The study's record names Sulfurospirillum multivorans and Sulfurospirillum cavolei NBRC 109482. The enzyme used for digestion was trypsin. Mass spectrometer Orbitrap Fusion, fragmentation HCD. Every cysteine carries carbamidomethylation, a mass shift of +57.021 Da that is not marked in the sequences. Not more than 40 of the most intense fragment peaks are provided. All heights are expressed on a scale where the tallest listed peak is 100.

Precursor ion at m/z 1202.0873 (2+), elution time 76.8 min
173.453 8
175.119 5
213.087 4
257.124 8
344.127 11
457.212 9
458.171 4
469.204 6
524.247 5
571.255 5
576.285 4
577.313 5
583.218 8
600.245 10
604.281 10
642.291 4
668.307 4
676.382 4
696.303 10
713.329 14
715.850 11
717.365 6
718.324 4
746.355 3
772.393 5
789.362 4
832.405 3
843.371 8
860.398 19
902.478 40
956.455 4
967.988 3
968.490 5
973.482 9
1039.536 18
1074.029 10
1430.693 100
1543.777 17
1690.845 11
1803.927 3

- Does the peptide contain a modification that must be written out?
  No modifications to list.

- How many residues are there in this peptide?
  21 residues.

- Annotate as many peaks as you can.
  175.119 y1, 577.313 y5, 676.382 y6, 902.478 y8, 1039.536 y9, 1430.693 y12, 715.850 y12^2+, 1543.777 y13, 772.393 y13^2+, 1690.845 y14, 1803.927 y15, 967.988 y16^2+, 1074.029 y18^2+, 257.124 b3, 469.204 b5, 600.245 b6, 713.329 b7, 860.398 b8, 973.482 b9, 583.218 b6-17, 696.303 b7-17, 843.371 b8-17, 956.455 b9-17, 832.405 a8, 213.087 internal PD, 344.127 internal PDM, 457.212 internal PDML, 458.171 internal NPDM, 604.281 internal PDMLF, 717.365 internal PDMLFL, 968.490 y16^2+ iso1

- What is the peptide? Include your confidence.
  AANPDMLFLPMYHPEVSMIAR
Certainty: 0.99
Other contenders: -

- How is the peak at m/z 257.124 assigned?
  The peak at m/z 257.124 is assigned to b3, which represents the first 3 residues (AAN), charge 1+.